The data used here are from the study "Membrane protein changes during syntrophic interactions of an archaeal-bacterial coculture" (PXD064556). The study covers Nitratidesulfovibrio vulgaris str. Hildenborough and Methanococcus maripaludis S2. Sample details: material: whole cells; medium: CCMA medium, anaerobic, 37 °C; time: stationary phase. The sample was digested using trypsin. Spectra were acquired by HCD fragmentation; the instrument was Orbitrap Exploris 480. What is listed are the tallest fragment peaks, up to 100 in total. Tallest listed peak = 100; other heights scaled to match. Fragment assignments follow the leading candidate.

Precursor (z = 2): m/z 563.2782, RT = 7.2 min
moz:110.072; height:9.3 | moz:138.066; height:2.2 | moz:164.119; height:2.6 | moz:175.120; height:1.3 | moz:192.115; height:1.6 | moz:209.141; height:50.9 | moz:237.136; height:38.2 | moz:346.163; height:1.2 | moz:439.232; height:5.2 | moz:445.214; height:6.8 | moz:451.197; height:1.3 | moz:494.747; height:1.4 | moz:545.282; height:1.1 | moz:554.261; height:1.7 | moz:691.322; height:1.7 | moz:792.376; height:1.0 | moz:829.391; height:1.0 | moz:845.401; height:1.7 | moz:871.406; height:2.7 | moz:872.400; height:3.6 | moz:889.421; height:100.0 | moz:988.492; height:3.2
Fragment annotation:
175.120 → y1 +R
439.232 → y3 +TY
554.261 → y4 +D
691.322 → y5 +H
346.163 → y5^2
889.421 → y7 +PT
445.214 → y7^2
988.492 → y8 +V
494.747 → y8^2
237.136 → b2 +HV
871.406 → y7-18
872.400 → y7-17
209.141 → a2
451.197 → int PTHD
110.072 → immonium H
Peptide: HVPTHDTYR
Estimated confidence: 0.99
Competing matches: none found
Molecular formula: C49H72N16O15
Monoisotopic mass: 1124.5363 Da
Precursor error: +4.9 ppm
Intensity explained: 95%
Bond coverage: 6 of 8
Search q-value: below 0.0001
Species: Nitratidesulfovibrio vulgaris
Residues whose order the peaks leave open: P3-T4, T7-Y8